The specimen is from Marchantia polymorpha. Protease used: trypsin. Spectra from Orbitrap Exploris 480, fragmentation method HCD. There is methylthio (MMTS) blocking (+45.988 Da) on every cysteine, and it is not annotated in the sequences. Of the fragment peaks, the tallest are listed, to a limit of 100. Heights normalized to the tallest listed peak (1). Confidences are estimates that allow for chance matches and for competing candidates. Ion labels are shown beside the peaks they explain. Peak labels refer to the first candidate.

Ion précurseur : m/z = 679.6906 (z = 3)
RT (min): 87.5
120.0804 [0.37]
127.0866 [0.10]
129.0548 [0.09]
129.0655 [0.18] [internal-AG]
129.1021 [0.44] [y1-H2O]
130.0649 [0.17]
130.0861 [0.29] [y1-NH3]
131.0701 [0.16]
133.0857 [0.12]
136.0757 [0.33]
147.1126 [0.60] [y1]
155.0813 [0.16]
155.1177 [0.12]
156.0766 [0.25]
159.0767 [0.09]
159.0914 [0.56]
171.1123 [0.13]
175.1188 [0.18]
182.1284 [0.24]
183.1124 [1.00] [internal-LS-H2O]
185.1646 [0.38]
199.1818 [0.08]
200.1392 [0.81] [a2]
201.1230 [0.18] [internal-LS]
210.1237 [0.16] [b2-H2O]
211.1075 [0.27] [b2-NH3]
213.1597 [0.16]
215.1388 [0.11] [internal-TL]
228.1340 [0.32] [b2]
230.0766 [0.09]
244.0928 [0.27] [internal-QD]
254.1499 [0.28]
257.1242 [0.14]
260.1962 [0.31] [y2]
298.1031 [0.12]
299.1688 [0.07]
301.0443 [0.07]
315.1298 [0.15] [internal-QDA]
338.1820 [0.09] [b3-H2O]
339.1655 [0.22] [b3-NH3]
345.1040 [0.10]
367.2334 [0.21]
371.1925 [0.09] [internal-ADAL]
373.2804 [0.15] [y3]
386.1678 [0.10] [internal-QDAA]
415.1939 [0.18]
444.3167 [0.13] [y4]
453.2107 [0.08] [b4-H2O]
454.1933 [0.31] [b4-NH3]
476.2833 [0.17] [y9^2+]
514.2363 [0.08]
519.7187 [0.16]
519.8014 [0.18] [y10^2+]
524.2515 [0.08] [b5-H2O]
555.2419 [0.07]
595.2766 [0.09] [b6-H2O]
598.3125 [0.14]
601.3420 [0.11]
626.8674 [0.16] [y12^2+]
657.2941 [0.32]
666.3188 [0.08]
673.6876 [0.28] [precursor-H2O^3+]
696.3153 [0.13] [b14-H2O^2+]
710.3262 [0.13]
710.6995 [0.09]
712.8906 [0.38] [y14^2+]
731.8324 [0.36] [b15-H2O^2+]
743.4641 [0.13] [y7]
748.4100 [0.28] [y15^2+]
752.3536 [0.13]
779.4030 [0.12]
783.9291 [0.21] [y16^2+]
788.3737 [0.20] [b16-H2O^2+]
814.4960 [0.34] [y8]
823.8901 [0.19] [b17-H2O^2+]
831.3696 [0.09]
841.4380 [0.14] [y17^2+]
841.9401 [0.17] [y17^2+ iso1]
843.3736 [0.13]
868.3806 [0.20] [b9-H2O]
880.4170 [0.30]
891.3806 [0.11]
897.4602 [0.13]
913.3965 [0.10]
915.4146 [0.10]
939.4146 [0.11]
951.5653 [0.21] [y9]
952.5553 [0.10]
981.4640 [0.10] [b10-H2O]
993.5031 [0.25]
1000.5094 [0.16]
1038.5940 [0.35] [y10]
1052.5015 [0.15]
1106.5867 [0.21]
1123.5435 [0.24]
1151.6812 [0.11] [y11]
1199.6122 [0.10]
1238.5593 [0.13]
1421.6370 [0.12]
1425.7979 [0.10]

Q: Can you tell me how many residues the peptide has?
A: Length: 20 residues.

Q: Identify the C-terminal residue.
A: K, that is, lysine.

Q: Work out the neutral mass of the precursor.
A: 2036.050 Da, the result of (m/z minus 1.00728) times 3.

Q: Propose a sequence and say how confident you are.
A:
1) QVQDAAGDTLSHADALALIK (prob. 0.99)

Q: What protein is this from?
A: Uncharacterized protein (AXG93_399s1250, A0A176WL04), residues 2124 to 2143.

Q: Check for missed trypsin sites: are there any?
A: No.